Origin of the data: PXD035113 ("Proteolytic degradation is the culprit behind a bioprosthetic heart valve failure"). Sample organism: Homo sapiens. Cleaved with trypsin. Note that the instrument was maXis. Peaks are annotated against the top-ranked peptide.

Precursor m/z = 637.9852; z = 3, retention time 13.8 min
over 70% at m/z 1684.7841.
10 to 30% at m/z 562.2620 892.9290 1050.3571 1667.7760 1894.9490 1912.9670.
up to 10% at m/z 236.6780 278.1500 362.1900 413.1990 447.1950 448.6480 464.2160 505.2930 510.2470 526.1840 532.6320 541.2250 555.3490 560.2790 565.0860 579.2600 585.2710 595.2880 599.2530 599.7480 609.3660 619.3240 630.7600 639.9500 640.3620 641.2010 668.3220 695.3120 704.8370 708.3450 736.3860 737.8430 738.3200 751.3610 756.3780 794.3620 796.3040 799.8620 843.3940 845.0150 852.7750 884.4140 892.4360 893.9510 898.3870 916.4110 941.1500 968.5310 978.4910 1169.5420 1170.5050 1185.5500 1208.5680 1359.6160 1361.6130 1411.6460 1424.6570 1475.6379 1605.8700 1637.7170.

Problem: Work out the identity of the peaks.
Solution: y15 = 1684.7841, y15+++ = 562.2620, y15-NH3 = 1667.7760, y10 = 1185.5500, y6 = 756.3780, y16+++ = 595.2880, y14++ = 794.3620, y2 = 278.1500, y5 = 619.3240, y12 = 1359.6160, y16++ = 892.4360, y7 = 916.4110, internal-C[+57.0215]HNN = 526.1840, b6 = 640.3620

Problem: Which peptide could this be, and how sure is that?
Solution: KVPLDSSPATC[+57.0215]HNNIMK (0.99)